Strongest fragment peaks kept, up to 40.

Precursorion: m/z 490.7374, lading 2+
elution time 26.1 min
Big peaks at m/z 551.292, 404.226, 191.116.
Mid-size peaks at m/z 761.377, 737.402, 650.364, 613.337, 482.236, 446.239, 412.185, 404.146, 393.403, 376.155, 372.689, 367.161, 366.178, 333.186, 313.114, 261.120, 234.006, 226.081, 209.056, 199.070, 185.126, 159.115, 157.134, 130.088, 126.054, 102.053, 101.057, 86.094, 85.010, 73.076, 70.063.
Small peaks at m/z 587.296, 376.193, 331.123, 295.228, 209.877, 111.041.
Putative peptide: ENSVFASAR, 0.90
Modifications: none
Formula: C41H65N13O15
Calculated mass: 979.4723 Da
Mass error: -12.3 ppm
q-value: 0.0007
Neutral mass: 979.460 Da
Order taken from the database: E1-N2, S7-R9
Ions assigned: {"226.081": "b_2-H2O", "313.114": "b_3-H2O", "331.123": "b_3", "333.186": "y_3", "404.226": "y_4", "412.185": "b_4-H2O", "482.236": "precursor-NH3++", "551.292": "y_5", "650.364": "y_6", "737.402": "y_7"}

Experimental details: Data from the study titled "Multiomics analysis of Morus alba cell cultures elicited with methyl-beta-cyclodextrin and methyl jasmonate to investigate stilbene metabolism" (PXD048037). Sampled organism(s): Morus alba. Experimental condition: material: suspension culture cells; extract: total protein, phenol extraction, tryptic digest. The peptides result from digestion with trypsin. Acquired on 6550 iFunnel Q-TOF LC/MS with CID.